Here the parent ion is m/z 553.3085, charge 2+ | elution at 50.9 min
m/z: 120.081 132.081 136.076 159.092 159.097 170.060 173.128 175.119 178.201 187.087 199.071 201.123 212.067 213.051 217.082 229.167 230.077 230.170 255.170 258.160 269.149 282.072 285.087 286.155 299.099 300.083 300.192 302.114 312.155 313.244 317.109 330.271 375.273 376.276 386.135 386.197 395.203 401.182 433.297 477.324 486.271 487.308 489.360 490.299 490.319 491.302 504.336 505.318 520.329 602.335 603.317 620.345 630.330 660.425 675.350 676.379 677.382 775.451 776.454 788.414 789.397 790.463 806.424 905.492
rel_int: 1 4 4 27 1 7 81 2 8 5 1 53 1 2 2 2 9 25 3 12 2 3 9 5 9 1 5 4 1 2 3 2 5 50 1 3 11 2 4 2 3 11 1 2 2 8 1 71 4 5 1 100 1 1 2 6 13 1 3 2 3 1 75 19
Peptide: SIVWDEK[+229.1629] 98%
PTMs: a TMT 6/10/11-plex tag on K7; Chemical formula: C48[13C]4H81N10[15N]O15; Theoretical neutral mass: 1104.6018 Da; Error: +0.6 ppm; Matched intensity: 79%; Bond coverage: 5 of 6; Protein match: Protein transport protein Sec16A (Sec16a, E9QAT4); Taxon: Mus musculus; Measured neutral mass: 1104.602 Da
Ions assigned:
159.092 → immonium W
173.128 → a2
201.123 → b2
230.170 → tag ion
258.160 → int. VW-28
286.155 → int. VW
300.192 → b3
302.114 → int. WD
376.276 → y1
395.203 → y4-17^2+
401.182 → int. VWD
486.271 → b4
487.308 → y2-18
505.318 → y2
602.335 → y3-18
603.317 → y3-17
620.345 → y3
788.414 → y4-18
789.397 → y4-17
806.424 → y4
905.492 → y5

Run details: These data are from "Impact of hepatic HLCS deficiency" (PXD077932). Sample source (organism): Mus musculus. The sample: run type: fraction series; material: liver; genotype: Hlcs floxed; time: 24 h fasted; tmt mix: eGFP-injected control and iCre-injected Hlcs liver knockout; fraction: 21. enzyme=trypsin. The fragmentation method was HCD, and the measurements were made on Orbitrap Fusion Lumos.